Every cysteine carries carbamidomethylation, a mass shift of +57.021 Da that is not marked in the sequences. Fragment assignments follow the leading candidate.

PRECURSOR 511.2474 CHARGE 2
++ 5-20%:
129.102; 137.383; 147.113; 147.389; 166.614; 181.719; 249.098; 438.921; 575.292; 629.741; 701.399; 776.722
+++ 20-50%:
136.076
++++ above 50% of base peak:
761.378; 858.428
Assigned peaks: 147.113 -> y1; 575.292 -> y4; 761.378 -> y5; 858.428 -> y6; 129.102 -> y1-H2O; 136.076 -> imm Y
Assignment: YPWYHQK (98%)
PTMs: none | Theoretical neutral mass: 1020.4818 Da | Explained intensity: 71% | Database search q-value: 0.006 | Neutral mass: 1020.480 Da | Residues whose order the peaks leave open: Y4-Q6

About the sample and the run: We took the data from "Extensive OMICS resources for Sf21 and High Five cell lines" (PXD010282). Species listed for the study: Spodoptera frugiperda and Trichoplusia ni. Conditions of this sample: strain: High Five; material: cells; extract: tryptic peptides, high pH reversed-phase prefractionated; method: MaxQuant Andromeda peak list, HCD FTMS. Protease used: trypsin. The peak lists were processed by MaxQuant, which moves fragments of known charge to their 1+ m/z.